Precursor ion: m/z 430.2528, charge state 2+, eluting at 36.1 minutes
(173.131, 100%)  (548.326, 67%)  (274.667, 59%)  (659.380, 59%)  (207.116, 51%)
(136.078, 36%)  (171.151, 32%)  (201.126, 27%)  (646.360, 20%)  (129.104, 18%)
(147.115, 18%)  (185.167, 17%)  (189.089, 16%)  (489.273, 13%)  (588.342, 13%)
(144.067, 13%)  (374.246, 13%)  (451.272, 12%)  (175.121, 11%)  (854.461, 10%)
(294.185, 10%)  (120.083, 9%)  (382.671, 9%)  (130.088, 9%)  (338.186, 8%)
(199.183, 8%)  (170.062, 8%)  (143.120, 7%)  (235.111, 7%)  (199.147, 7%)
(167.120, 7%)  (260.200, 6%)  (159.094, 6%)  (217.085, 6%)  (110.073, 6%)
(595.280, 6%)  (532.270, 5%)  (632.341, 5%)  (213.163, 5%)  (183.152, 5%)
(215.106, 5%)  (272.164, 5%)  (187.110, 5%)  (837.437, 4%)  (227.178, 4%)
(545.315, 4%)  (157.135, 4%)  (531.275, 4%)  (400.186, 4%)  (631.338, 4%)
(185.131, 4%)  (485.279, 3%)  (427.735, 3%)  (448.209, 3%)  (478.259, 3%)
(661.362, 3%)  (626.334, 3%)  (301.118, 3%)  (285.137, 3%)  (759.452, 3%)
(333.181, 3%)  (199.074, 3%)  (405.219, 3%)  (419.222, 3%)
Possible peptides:
* SLAVDGGIK - firm
Modified residues: none
Theoretical neutral mass: 858.4811 Da
Share of listed intensity explained: 34%
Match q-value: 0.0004
Observed mass: 858.491 Da
Cleavage: one end was not made by the enzyme
Residues whose order the peaks leave open: S1-L2
Explained peaks:
| m/z | ion |
|---|---|
| 173.131 | a2 |
| 659.380 | y7 |
| 201.126 | b2 |
| 129.104 | y1-H2O |
| 147.115 | y1 |
| 489.273 | y5 |
| 588.342 | y6 |
| 374.246 | y4 |
| 130.088 | y1-NH3 |
| 260.200 | y2 |
| 272.164 | b3 |

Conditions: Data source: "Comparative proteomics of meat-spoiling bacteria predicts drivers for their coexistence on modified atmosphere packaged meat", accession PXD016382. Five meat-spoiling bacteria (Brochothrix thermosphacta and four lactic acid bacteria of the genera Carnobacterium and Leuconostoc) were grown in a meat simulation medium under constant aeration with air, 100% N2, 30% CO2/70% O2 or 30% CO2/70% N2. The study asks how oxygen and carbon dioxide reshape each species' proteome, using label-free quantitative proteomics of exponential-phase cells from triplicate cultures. Recorded for this sample: material: bacterial cells; medium: meat simulation medium; time: exponential growth phase. Proteins were proteolysed with trypsin. Instrument used: Q Exactive HF-X. Fragmentation used: HCD.